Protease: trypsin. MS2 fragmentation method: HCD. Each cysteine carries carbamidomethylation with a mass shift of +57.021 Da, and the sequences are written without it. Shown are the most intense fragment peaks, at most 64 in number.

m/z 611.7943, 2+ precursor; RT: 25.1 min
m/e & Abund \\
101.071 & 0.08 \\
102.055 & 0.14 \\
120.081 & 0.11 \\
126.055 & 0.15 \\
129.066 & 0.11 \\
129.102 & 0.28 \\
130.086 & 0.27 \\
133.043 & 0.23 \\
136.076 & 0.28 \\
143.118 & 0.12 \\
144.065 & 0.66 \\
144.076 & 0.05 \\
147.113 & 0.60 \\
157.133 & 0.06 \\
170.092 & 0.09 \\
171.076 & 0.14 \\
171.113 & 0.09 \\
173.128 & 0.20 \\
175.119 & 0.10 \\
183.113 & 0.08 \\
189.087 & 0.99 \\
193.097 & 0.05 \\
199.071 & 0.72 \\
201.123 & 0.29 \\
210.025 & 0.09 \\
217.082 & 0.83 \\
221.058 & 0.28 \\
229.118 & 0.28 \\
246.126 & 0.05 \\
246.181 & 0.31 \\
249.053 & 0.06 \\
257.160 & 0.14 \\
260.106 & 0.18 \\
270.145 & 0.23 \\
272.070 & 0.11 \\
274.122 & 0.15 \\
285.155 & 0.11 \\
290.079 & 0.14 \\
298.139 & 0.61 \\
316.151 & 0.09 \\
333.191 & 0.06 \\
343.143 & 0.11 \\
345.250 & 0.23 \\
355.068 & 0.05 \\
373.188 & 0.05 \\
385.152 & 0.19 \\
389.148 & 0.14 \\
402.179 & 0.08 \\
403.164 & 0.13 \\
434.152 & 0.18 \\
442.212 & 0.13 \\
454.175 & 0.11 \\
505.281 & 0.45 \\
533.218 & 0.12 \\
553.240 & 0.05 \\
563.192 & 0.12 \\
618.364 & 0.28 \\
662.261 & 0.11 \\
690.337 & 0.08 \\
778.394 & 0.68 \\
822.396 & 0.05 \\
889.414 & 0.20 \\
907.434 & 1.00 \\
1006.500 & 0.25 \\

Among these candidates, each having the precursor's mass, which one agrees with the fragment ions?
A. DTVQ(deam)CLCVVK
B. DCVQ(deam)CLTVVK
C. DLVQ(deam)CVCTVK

DTVQ(deam)CLCVVK, labeled A.

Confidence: 99%
Assignments:
y1+ +K	147.113
y2+ +V	246.181
y3+ +V	345.250
y4+ +C	505.281
y5+ +L	618.364
y6+ +C	778.394
y7+ +Q(deam)	907.434
y8+ +V	1006.500
b2+ +DT	217.082
b3+ +V	316.151
y1-H2O+	129.102
y1-NH3+	130.086
b2-H2O+	199.071
b3-H2O+	298.139
a2+	189.087
int TV-CO	173.128
int TV-H2O	183.113
int TV	201.123
int VQ(deam)	229.118
int CL-CO	246.126
int CV	260.106
int CL	274.122
int Q(deam)C	290.079
int LCV	373.188
int VQ(deam)C	389.148
int Q(deam)CL	403.164
int CLC	434.152
int CLCV	533.218
int Q(deam)CLC	563.192
C(cam) immonium	133.043